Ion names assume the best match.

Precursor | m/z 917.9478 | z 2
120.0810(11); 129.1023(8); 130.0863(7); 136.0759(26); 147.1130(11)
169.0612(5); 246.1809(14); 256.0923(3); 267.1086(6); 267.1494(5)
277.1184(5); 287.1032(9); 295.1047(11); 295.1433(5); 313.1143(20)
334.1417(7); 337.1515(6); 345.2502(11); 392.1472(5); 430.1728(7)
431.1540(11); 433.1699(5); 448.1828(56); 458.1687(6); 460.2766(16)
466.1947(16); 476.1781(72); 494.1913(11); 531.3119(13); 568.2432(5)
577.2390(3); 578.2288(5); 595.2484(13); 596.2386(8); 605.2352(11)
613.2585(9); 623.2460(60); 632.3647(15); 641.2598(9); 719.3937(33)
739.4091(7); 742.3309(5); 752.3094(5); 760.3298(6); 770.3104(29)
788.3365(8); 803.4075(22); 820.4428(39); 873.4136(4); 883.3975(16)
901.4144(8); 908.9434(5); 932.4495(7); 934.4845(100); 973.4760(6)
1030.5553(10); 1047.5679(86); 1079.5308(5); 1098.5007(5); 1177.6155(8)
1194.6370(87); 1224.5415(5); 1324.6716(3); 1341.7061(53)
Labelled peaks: 147.11 y1 +K; 246.18 y2 +V; 345.25 y3 +V; 460.28 y4 +D; 531.31 y5 +A; 632.36 y6 +T; 719.39 y7 +S; 820.44 y8 +T; 934.48 y9 +N; 1047.57 y10 +L; 1194.64 y11 +F; 1341.71 y12 +F; 494.19 b5; 641.26 b6 +F; 901.41 b8 +FL; 129.10 y1-H2O; 130.09 y1-NH3; 1177.62 y11-NH3; 1324.67 y12-NH3; 169.06 b2-H2O; 256.09 b3-H2O; 313.11 b4-H2O; 476.18 b5-H2O; 623.25 b6-H2O; 770.31 b7-H2O; 883.40 b8-H2O; 1098.50 b10-H2O; 466.19 a5; 613.26 a6; 873.41 a8; 908.94 precursor-H2O++; 267.15 int(FF-CO); 295.14 int(FF); 120.08 imm F; 136.08 imm Y
Peptide call: EGSGYFFLNTSTADVVK, probability 0.99
Theoretical neutral mass: 1833.8785 Da
Intensity explained: 76%
Backbone bonds with an ion: 12 of 16
Species: Homo sapiens
Precursor neutral mass: 1833.881 Da

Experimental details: Sample origin: Homo sapiens. The digestion used trypsin. How were the ions fragmented? By HCD.